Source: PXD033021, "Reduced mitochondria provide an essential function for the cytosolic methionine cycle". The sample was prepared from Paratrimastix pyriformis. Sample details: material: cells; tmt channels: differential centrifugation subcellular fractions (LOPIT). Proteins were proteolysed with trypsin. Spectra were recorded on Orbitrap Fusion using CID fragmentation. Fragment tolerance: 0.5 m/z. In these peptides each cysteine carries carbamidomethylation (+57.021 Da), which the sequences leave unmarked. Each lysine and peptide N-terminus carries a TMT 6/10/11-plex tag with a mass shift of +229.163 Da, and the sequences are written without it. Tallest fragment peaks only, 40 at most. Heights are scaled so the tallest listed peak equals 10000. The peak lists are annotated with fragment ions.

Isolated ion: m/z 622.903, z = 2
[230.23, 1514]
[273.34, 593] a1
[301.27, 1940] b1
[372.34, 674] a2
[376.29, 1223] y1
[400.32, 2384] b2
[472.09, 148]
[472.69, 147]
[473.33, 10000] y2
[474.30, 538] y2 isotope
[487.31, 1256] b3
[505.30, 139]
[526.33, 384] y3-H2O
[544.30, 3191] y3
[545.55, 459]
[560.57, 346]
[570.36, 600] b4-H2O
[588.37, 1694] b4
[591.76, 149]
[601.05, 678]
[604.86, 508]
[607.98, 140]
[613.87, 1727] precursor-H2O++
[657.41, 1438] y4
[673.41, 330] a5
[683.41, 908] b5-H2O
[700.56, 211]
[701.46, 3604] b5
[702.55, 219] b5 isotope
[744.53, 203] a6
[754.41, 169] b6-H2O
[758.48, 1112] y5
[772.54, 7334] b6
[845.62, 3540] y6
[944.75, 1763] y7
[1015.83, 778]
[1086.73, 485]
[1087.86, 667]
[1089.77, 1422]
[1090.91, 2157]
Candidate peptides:
* AVSTLAPK: very strong
Chemical formula: C51[13C]8H103N11[15N]2O15
Explained intensity: 82%
Cleavages seen: 7 of 7
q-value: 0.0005
Protein match: 60S ribosomal protein L12-A (PAPYR_9600, A0ABQ8UAS1)
Location: 24-31
Taxon: Paratrimastix pyriformis
Measured neutral mass: 1243.791 Da
Cleavage: one end was not made by the enzyme
Order not shown by the fragments: none